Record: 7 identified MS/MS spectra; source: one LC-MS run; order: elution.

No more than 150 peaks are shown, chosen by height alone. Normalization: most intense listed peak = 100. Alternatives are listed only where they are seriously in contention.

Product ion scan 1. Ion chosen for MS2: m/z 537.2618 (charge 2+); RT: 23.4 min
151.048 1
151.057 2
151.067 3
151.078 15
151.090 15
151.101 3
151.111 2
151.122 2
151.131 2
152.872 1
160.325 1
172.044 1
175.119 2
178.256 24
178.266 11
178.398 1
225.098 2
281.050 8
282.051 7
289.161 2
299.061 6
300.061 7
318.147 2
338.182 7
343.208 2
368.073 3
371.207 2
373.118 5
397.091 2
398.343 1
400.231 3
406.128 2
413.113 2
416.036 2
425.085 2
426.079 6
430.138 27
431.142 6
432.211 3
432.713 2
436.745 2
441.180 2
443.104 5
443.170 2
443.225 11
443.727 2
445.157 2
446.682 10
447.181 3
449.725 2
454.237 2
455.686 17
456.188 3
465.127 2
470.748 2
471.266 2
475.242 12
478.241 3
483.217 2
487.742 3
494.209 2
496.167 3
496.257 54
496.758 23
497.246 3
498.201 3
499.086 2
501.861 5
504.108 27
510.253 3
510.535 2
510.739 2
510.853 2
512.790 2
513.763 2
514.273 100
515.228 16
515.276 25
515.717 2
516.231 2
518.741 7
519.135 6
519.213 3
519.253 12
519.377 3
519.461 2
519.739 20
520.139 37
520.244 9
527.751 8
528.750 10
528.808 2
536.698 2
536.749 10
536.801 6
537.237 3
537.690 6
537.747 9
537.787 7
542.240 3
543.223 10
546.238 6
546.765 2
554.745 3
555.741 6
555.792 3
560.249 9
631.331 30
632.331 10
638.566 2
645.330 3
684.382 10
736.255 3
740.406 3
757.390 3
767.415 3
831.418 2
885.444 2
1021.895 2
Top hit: QNM[+15.9949]GLPQNR, confident
Modified residues: oxidation on M3 | Calculated monoisotopic mass: 1072.5084 Da | Share of listed intensity explained: 26% | Taxon: Homo sapiens | Measured neutral mass: 1072.509 Da | Residues whose order the peaks leave open: Q1-N2, G4-L5, P6-Q7
Peak assignments: y1 at 175.119, y2 at 289.161, y4 at 514.273, y6 at 684.382, y7 at 831.418, b5 at 560.249, y4-NH3 at 497.246, y7-CH4SO at 767.415, b2-H2O at 225.098, b3-NH3 at 373.118, b4-NH3 at 430.138, b5-H2O at 542.240, b5-NH3 at 543.223, prec-NH3^2+ at 528.750, internal-M[+15.9949]GL at 318.147, b4-NH3 13C at 431.142, y4 13C at 515.276

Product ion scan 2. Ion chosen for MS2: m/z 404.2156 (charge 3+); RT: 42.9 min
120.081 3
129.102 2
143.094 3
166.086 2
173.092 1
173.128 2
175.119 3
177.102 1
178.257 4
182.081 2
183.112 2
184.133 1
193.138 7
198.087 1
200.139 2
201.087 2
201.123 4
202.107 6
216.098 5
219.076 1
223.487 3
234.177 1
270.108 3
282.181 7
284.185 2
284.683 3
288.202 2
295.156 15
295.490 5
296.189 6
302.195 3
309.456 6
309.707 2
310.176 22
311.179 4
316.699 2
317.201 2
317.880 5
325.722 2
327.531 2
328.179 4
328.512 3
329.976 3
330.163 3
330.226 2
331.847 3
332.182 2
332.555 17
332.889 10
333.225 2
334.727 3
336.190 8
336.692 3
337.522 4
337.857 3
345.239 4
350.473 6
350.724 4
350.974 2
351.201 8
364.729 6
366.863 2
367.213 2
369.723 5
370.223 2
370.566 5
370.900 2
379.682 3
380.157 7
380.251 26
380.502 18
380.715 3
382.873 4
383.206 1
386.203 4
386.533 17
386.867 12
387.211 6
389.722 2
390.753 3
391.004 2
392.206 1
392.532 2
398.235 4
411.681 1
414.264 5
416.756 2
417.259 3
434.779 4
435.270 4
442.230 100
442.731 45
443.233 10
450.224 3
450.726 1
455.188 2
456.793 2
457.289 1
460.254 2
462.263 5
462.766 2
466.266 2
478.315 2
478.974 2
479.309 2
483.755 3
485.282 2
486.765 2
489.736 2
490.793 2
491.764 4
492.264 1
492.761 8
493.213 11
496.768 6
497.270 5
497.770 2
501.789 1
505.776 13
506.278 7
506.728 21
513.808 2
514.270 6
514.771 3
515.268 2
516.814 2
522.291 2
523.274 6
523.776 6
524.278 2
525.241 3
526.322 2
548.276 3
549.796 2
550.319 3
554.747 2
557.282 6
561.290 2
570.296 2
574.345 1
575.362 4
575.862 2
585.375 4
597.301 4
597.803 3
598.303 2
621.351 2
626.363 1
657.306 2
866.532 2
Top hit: EASQGFRFLR, probable
Modified residues: none | Calculated monoisotopic mass: 1209.6255 Da | Share of listed intensity explained: 11% | Taxon: Homo sapiens | Measured neutral mass: 1209.625 Da | Residues whose order the peaks leave open: E1-A2
Peak assignments: y1 at 175.119, y2 at 288.202, y3 at 435.270, y4^2+ at 296.189, y5^2+ at 369.723, y6^2+ at 398.235, y7^2+ at 462.263, y8^2+ at 505.776, y8^3+ at 337.522, b2 at 201.087, y3-H2O at 417.259, y4-NH3 at 574.345, y6-NH3^2+ at 389.722, b3-H2O at 270.108, b5-H2O at 455.188, b7-H2O^2+ at 379.682, a2 at 173.092, immonium F at 120.081, y8^3+ 13C at 337.857, y5^2+ 13C at 370.223, y7^2+ 13C at 462.766, y8^2+ 13C at 506.278

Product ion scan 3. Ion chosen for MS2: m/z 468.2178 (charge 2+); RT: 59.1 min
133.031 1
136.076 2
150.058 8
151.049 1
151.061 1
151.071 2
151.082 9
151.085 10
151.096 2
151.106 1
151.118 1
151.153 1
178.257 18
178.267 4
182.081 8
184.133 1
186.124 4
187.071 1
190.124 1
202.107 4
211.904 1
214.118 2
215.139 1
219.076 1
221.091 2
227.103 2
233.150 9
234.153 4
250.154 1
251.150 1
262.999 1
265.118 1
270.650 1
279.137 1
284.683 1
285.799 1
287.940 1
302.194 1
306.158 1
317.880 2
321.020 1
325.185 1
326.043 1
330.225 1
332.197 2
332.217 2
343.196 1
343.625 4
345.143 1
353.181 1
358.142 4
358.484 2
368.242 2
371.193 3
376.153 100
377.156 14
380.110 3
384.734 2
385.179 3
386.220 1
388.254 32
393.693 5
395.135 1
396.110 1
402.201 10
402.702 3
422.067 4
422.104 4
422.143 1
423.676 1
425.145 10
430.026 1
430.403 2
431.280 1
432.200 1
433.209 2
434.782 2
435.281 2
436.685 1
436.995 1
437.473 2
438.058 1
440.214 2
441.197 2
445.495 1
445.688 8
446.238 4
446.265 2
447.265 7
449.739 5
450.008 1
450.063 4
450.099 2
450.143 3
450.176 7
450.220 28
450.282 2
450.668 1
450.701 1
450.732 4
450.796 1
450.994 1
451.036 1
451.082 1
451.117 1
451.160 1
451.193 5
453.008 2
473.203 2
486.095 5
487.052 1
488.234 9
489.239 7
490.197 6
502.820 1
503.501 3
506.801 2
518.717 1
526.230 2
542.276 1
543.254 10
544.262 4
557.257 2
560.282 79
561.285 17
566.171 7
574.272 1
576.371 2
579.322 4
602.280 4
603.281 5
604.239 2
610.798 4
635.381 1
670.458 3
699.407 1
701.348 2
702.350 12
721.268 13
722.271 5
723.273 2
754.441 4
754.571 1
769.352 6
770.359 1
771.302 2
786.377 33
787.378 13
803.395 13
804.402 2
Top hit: FALNNPEM, probable
Modified residues: none | Calculated monoisotopic mass: 934.4219 Da | Share of listed intensity explained: 41% | Taxon: Homo sapiens | Measured neutral mass: 934.421 Da | Residues whose order the peaks leave open: F1-L3, P6-E7
Peak assignments: y1 at 150.058, y3 at 376.153, y4 at 490.197, y5 at 604.239, b3 at 332.197, b4 at 446.238, b5 at 560.282, b7 at 786.377, y3-H2O at 358.142, b5-H2O at 542.276, b5-NH3 at 543.254, b7-NH3 at 769.352, y1 13C at 151.061, y3 13C at 377.156, b5-NH3 13C at 544.262, b5 13C at 561.285, b7-NH3 13C at 770.359, b7 13C at 787.378
Further peaks fit a co-eluting peptide: TESGLNVTL, charge 2, m/z 467.25; its peaks: y2 at 233.150, y3 at 332.217, b5 at 488.234, b6 at 602.280, b7 at 701.348

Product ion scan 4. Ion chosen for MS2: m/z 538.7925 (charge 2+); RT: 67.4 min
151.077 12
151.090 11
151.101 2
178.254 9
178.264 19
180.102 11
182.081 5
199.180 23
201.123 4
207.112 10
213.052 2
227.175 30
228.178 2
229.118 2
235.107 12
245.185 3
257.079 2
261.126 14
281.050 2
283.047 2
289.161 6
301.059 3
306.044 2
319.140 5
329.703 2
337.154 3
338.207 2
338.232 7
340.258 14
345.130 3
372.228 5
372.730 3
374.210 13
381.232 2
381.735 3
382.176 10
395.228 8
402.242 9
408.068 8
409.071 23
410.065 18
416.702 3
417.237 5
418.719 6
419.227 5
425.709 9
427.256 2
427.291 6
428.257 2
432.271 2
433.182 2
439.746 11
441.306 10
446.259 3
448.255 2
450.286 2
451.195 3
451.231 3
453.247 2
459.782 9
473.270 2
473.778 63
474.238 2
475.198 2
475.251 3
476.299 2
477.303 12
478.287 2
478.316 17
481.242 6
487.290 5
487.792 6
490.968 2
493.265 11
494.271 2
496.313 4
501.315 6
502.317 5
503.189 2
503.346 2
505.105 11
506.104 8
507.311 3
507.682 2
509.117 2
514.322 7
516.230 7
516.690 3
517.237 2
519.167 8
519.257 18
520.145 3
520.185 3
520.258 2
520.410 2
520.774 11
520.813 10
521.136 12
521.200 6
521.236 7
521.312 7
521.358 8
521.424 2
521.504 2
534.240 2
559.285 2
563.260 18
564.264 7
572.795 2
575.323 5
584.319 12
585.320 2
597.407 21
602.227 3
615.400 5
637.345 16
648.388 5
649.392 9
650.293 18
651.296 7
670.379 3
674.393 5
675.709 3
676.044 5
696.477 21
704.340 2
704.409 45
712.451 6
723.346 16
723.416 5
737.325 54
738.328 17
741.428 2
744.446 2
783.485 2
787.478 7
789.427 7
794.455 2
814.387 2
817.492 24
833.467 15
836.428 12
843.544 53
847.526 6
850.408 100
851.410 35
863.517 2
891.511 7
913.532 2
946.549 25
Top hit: LLISSPFHY, confident
Modified residues: none | Calculated monoisotopic mass: 1075.5702 Da | Share of listed intensity explained: 27% | Taxon: Homo sapiens | Measured neutral mass: 1075.570 Da | Residues whose order the peaks leave open: P6-F7
Peak assignments: y1 at 182.081, y2 at 319.140, y4 at 563.260, y5 at 650.293, y6 at 737.325, y7 at 850.408, y7^2+ at 425.709, b2 at 227.175, b3 at 340.258, b4 at 427.291, b5 at 514.322, b8^2+ at 448.255, y7-H2O^2+ at 416.702, b5-H2O at 496.313, a2 at 199.180, b2 13C at 228.178, y4 13C at 564.264, y5 13C at 651.296, y6 13C at 738.328, y7 13C at 851.410
Further peaks fit a co-eluting peptide: YAFVRPVIL, charge 2, m/z 539.33; its peaks: b2 at 235.107, y2 at 245.185, b3 at 382.176, y4 at 441.306, b4 at 481.242, y5 at 597.407, b5 at 637.345, y6 at 696.477, b7 at 833.467, y7 at 843.544, b8 at 946.549

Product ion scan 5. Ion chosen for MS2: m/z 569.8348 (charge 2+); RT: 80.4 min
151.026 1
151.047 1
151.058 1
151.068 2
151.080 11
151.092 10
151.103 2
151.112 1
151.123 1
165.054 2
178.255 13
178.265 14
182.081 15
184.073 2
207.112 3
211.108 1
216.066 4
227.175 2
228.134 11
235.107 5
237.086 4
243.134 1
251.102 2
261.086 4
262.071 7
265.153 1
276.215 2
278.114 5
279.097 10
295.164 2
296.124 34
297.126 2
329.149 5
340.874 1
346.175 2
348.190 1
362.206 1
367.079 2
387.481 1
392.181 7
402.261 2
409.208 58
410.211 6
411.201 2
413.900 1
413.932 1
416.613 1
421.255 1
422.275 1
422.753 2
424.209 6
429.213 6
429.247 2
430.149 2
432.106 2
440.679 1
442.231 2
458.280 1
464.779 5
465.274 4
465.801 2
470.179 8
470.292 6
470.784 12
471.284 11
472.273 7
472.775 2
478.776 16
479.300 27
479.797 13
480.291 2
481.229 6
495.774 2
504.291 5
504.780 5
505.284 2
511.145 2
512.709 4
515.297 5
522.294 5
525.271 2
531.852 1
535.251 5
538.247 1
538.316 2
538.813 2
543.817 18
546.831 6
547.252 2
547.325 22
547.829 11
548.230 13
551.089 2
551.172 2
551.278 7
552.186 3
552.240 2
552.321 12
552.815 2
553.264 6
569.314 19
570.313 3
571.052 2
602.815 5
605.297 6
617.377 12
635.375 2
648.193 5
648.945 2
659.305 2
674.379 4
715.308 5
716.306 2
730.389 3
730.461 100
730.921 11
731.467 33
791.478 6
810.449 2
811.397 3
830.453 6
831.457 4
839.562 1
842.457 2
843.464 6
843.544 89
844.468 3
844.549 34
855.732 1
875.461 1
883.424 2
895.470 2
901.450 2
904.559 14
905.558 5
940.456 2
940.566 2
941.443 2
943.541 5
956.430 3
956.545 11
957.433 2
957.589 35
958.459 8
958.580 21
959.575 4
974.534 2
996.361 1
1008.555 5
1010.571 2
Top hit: SFIRLLLNY, confident
Modified residues: none | Calculated monoisotopic mass: 1137.6546 Da | Share of listed intensity explained: 53% | Taxon: Homo sapiens | Measured neutral mass: 1137.655 Da | Residues whose order the peaks leave open: S1-F2
Peak assignments: y1 at 182.081, y2 at 296.124, y3 at 409.208, y4 at 522.294, y5 at 635.375, y6 at 791.478, y7 at 904.559, b2 at 235.107, b3 at 348.190, b4 at 504.291, b5 at 617.377, b6 at 730.461, b7 at 843.544, b7^2+ at 422.275, b8 at 957.589, b8^2+ at 479.300, y2-H2O at 278.114, y2-NH3 at 279.097, y3-NH3 at 392.181, b8-NH3 at 940.566, b8-H2O^2+ at 470.292, b8-NH3^2+ at 470.784, a2 at 207.112, internal-LL at 227.175, internal-LN at 228.134, y2 13C at 297.126, y3 13C at 410.211, b8-NH3^2+ 13C at 471.284, b8^2+ 13C at 479.797, b6 13C at 731.467, b7 13C at 844.549, y7 13C at 905.558
Further peaks fit a co-eluting peptide: AFTNTYLFY, charge 2, m/z 570.27; its peaks: y2 at 329.149, y3 at 442.231, b5 at 535.251, y4 at 605.297, b7 at 811.397

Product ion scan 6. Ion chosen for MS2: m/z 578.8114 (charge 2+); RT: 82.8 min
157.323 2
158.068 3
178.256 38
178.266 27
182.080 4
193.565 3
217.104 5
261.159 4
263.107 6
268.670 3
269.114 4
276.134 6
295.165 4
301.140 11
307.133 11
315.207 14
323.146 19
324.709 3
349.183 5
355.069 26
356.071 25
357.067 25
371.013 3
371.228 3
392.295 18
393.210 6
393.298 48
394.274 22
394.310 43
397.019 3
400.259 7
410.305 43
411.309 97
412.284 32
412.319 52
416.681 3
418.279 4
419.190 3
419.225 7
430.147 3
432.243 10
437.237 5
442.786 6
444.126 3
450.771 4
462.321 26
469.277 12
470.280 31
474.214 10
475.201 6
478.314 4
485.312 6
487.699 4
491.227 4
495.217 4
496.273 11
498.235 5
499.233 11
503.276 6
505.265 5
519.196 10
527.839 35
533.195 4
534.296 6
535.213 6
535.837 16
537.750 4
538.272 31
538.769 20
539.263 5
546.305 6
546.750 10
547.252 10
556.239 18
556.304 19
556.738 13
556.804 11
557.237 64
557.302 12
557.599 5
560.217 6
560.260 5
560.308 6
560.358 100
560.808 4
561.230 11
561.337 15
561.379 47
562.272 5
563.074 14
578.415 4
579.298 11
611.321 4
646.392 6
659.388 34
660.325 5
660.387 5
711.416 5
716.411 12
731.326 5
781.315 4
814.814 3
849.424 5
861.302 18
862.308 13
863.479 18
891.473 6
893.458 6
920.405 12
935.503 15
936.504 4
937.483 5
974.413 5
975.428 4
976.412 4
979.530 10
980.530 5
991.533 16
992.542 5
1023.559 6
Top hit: REFLLGFQF, probable
Modified residues: none | Calculated monoisotopic mass: 1155.6077 Da | Share of listed intensity explained: 8% | Taxon: Homo sapiens | Measured neutral mass: 1155.608 Da | Residues whose order the peaks leave open: R1-L4
Peak assignments: y4 at 498.235, y5 at 611.321, b4 at 546.305, b5 at 659.388, b6 at 716.411, b7 at 863.479, b7^2+ at 432.243, b8 at 991.533, b8^2+ at 496.273, y2-H2O at 276.134, b5 13C at 660.387, b8 13C at 992.542

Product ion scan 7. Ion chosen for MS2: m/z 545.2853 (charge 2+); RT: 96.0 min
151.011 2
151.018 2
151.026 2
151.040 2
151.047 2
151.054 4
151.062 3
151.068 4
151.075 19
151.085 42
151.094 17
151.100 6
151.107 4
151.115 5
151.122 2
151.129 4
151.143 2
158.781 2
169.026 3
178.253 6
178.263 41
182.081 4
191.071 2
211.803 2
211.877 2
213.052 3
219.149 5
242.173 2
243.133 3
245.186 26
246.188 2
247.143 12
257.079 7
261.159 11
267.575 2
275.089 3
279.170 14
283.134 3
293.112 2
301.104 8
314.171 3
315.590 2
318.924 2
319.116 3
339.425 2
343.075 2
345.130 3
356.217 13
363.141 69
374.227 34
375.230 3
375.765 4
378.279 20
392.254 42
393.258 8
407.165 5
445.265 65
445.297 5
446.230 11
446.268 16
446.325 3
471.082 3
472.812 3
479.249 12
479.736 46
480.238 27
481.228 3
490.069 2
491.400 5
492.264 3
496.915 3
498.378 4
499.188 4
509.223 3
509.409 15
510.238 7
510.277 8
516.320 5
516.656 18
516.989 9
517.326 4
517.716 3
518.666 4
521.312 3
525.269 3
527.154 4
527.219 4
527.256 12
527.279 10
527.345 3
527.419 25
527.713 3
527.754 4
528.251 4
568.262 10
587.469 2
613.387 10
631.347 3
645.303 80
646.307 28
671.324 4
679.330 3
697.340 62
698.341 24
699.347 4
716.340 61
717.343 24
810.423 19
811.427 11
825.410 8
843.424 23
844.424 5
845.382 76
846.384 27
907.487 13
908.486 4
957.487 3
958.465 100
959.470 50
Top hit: FVPDWAEIL, confident
Modified residues: none | Calculated monoisotopic mass: 1088.5542 Da | Share of listed intensity explained: 44% | Taxon: Homo sapiens | Measured neutral mass: 1088.556 Da | Residues whose order the peaks leave open: F1-V2, P3-D4
Peak assignments: y2 at 245.186, y3 at 374.227, y4 at 445.265, y5 at 631.347, y7 at 843.424, b2 at 247.143, b5 at 645.303, b6 at 716.340, b7 at 845.382, b8 at 958.465, y3-H2O at 356.217, y7-H2O at 825.410, a2 at 219.149, internal-AEI at 314.171, y2 13C at 246.188, y3 13C at 375.230, y4 13C at 446.268, b5 13C at 646.307, b6 13C at 717.343, y7 13C at 844.424, b7 13C at 846.384, b8 13C at 959.470

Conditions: Species sampled: Homo sapiens. Conditions of this sample: material: brain tumor tissue; clinical group: medulloblastoma; extract: HLA class I immunoprecipitation (W6/32). No protease was used to prepare these peptides. The fragmentation method was CID, and the measurements were made on Orbitrap Fusion Lumos.